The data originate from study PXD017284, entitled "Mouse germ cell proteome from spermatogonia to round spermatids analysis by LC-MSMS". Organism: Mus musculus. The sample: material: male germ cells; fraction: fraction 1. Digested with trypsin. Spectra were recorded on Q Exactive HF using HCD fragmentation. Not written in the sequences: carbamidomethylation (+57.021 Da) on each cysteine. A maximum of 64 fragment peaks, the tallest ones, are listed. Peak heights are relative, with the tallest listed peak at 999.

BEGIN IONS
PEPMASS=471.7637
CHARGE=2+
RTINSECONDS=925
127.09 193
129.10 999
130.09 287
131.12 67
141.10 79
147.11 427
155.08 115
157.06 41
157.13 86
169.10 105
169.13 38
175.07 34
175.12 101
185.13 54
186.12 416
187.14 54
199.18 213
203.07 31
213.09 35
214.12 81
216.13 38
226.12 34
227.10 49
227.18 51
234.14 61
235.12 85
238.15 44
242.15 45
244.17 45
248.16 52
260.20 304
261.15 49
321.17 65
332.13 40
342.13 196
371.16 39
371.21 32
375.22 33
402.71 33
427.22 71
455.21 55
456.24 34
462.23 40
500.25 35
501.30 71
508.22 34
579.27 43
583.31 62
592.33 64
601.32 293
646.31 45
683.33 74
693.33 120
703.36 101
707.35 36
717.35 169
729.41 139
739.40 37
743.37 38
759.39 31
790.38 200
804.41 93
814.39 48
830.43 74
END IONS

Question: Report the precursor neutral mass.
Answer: The neutral mass is 941.513 Da, from (m/z − 1.00728) × 2.

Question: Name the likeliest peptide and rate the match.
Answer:
* NVKPEDIK	98%

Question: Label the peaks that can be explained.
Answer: 147.11 = y1, 260.20 = y2, 375.22 = y3, 601.32 = y5, 729.41 = y6, 214.12 = b2, 683.33 = b6, 129.10 = y1-H2O, 130.09 = y1-NH3, 583.31 = y5-H2O, 186.12 = a2, 342.13 = int. PED, 455.21 = int. PEDI

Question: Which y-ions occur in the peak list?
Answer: y1, y2, y3, y5 and y6.

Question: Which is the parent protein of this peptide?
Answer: Mitochondrial-processing peptidase subunit alpha (Pmpca, Q9DC61), residues 470 to 477.

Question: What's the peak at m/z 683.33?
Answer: The identity of the m/z 683.33 peak is b6: the first 6 residues (NVKPED), charge 1+.